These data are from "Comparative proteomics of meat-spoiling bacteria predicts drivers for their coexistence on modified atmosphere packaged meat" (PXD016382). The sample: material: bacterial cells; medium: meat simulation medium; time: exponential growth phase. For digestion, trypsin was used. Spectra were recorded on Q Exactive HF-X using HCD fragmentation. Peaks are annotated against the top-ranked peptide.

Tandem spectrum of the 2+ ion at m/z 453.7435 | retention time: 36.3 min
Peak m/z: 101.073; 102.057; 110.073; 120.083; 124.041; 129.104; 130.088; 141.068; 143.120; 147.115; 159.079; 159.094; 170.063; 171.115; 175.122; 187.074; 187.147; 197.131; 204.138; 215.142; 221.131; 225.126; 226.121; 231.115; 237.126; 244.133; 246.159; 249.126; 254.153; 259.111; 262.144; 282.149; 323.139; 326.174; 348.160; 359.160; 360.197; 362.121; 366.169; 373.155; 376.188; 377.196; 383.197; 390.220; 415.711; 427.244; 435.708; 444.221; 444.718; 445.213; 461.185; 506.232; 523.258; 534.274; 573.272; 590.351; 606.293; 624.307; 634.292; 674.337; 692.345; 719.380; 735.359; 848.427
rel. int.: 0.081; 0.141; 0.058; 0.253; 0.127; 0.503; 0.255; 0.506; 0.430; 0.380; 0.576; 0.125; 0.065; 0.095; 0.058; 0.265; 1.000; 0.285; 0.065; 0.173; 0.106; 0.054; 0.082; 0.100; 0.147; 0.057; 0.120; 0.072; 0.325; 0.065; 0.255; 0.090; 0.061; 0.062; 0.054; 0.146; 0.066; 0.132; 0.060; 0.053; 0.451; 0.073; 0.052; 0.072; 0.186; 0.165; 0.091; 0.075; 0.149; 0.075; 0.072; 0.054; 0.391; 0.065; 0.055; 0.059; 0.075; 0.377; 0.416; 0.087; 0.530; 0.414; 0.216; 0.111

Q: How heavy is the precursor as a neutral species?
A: By the relation M = (m/z − 1.00728) × 2, M is 905.472 Da.

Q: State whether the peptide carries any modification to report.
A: No modification to report.

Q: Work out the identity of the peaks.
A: y1 +K = 147.115; y2 +G = 204.138; y3 +W = 390.220; y5 +GS = 534.274; y7 +GT = 692.345; b2 +TL = 215.142; y1-H2O = 129.104; y1-NH3 = 130.088; y7-H2O = 674.337; b2-H2O = 197.131; b3-H2O = 254.153; a2 = 187.147; W immonium = 159.094

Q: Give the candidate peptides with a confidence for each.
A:
1. TLGTGSWGK	0.99